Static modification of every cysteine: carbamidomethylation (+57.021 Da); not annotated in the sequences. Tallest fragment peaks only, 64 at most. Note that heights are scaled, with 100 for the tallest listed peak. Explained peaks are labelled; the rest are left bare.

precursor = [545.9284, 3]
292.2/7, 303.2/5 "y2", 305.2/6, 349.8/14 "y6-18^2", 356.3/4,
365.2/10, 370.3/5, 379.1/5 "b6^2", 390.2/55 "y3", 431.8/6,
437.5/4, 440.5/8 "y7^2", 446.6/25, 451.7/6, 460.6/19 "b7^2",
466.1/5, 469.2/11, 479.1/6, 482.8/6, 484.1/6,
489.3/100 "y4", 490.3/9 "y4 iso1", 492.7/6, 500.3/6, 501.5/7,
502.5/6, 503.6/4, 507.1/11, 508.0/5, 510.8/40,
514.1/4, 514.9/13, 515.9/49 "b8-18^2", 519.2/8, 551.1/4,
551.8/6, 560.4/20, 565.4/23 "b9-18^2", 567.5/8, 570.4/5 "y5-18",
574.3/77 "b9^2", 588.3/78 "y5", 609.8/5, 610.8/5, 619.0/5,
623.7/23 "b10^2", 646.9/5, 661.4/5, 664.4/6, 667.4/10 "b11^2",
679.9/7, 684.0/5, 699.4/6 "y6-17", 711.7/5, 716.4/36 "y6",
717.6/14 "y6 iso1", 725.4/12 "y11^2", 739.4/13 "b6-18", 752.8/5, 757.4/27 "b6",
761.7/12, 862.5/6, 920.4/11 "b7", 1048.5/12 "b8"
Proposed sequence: SVCHCLYQVVSQR (high, 99%)
Mods: only the fixed ones
Elemental formula: C68H110N22O21S2
Monoisotopic mass: 1634.7657 Da
Precursor mass error: -1.4 ppm
Matched intensity: 65%
Bond coverage: 7 of 12
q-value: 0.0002
Stretches of unproven order: S1-V2, C3-L6, Q12-R13

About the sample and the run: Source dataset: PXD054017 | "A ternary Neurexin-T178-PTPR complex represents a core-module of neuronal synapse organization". Species in the dataset: Mus musculus and Rattus norvegicus. Experimental condition: material: brain membrane fraction; treatment: affinity purification with anti-GBRA1; method: Orbitrap Elite, CID top10. The digestion used trypsin. Fragment masses are of low resolution, good to about 0.5 m/z.